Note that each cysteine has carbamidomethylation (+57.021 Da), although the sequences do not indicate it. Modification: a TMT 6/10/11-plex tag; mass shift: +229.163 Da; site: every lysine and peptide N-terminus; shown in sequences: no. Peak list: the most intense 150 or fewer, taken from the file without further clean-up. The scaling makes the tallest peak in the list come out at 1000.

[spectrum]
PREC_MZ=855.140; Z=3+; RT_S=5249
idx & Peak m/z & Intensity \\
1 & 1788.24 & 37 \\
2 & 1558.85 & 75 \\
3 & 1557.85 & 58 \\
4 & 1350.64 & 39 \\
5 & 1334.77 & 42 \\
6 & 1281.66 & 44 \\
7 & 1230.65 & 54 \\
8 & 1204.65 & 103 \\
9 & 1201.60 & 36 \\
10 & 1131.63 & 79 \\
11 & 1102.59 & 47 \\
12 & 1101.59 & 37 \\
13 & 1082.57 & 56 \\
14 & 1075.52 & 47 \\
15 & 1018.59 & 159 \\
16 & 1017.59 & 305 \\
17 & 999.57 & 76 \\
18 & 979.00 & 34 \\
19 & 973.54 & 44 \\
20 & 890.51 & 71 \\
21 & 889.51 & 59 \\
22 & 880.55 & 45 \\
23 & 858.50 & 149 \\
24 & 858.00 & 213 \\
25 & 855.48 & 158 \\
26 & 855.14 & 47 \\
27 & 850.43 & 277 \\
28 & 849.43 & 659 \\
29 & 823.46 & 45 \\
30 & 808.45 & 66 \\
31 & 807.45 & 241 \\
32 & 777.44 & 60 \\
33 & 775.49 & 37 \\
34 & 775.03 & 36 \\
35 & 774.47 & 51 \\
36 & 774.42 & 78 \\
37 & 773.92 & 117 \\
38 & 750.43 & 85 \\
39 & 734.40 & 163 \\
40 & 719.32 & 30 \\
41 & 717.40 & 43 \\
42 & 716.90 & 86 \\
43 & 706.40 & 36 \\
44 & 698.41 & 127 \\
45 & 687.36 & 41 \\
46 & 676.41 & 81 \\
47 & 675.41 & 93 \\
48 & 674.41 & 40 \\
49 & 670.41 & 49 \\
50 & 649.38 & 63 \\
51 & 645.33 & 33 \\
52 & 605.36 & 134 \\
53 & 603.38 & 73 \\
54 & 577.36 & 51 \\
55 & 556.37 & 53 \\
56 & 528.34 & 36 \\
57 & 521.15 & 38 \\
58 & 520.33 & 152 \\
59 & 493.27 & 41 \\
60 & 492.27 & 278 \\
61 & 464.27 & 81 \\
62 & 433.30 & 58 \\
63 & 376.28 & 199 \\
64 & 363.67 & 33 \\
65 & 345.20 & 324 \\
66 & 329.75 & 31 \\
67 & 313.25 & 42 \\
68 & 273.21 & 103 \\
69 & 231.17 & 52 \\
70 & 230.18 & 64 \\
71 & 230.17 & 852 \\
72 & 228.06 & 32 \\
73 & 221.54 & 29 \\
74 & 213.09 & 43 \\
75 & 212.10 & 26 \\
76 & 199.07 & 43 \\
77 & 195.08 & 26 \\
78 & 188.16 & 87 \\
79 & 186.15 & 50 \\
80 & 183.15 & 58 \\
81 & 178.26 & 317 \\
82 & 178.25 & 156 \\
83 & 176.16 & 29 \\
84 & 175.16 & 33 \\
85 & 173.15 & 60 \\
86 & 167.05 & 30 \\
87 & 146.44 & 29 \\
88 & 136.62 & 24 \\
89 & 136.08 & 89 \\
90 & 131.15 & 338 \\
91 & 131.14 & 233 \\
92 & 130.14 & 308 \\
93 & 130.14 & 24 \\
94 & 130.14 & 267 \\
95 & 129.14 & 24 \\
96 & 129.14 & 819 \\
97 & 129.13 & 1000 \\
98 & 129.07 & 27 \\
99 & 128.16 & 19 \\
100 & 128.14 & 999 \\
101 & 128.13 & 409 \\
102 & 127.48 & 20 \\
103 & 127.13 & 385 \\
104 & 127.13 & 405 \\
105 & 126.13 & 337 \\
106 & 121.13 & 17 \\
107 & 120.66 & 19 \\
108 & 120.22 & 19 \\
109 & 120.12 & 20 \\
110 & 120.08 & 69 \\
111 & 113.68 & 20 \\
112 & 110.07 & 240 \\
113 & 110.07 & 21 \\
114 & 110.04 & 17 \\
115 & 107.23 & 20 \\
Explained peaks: y1 376.28 | y2 433.30 | y3 520.33 | y4 649.38 | y5 750.43 | y6 807.45 | y8 1017.59 | y9 1131.63 | y12²⁺ 858.00 | b1 345.20 | b2 492.27 | b3 605.36 | b4 734.40 | b5 849.43 | b7 1075.52 | b8²⁺ 716.90 | b9²⁺ 773.92 | y8-H2O 999.57 | y16-NH3²⁺ 1101.59 | a2 464.27 | a3 577.36 | a4 706.40 | prec³⁺ 855.14 | internal-NP 212.10 | internal-DP 213.09 | internal-PEKN 698.41 | Imm-F 120.08 | whole tag 230.17 | reporter 126.13 | reporter 127.13 | reporter 127.13 | reporter 128.13 | reporter 128.14 | reporter 129.13 | reporter 129.14 | reporter 129.14 | reporter 130.14 | reporter 130.14 | reporter 130.14 | reporter 131.14 | reporter 131.15 | whole tag 13C 231.17 | b2 13C 493.27 | b8²⁺ 13C 717.40 | b9²⁺ 13C 774.42 | y6 13C 808.45 | b5 13C 850.43 | y12²⁺ 13C 858.50 | y8 13C 1018.59
What it could be: {"DFIEDPEKNPLGTESGK": "99%"}
Elemental formula: C105[13C]12H186N23[15N]3O37 | Monoisotopic mass: 2562.3786 Da | Intensity explained: 75% | Bond coverage: 14 of 16 | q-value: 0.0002 | Precursor neutral mass: 2562.398 Da

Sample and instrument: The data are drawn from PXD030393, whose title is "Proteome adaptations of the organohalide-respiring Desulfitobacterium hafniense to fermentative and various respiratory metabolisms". Source organism: Desulfitobacterium hafniense DCB-2. Conditions of this sample: strain: DCB-2; material: cells; extract: OFF-Gel peptide fraction; fraction: 01. Digestion enzyme: trypsin. Spectra from Orbitrap Fusion Lumos, fragmentation method HCD.